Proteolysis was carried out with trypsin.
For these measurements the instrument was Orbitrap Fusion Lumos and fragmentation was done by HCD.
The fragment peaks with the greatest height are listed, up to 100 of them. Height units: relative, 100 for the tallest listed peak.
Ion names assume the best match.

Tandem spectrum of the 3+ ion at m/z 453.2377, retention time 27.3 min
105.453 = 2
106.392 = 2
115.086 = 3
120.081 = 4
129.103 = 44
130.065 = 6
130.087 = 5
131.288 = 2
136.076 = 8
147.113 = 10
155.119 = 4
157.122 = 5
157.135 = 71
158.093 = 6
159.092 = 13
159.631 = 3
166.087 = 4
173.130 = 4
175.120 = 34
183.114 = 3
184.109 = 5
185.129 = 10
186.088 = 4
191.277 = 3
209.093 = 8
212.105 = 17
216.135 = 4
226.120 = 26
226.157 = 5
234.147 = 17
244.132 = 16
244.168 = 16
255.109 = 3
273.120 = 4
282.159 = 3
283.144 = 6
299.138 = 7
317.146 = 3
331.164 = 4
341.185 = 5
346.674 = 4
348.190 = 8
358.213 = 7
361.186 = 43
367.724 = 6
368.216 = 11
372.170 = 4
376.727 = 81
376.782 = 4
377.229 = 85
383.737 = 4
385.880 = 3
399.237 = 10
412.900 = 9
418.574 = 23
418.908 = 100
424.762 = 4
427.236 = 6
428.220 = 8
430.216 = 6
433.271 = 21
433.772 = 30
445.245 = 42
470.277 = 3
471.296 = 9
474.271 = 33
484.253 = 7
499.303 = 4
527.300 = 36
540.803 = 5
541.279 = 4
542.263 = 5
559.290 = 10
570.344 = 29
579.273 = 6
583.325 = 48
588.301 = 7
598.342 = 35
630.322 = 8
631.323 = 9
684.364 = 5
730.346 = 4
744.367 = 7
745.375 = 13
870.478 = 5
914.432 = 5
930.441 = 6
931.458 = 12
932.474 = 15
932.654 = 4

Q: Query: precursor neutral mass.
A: In daltons, 1356.691, from (m/z − 1.00728) × 3.

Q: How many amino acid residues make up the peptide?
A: A total of 12 residues.

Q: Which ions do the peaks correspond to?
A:
a(2) 157.135
y(1)-H2O 129.103
y(4) 445.245
y(2) 234.147
immonium W 159.092
y(5) 559.290
b(2) 185.129
y(1) 147.113
y(6) 630.322
y(4)-NH3 428.220
y(3) 348.190
y(7) 744.367
y(4)-H2O 427.236
y(8) 930.441
y(1)-NH3 130.087
y(5)-NH3 542.263
y(3)-NH3 331.164
y(2)-H2O 216.135
y(3)-NH3(2+) 166.087
y(5)-H2O 541.279

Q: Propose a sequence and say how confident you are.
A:
1) AIDKWNANPNSK [99%]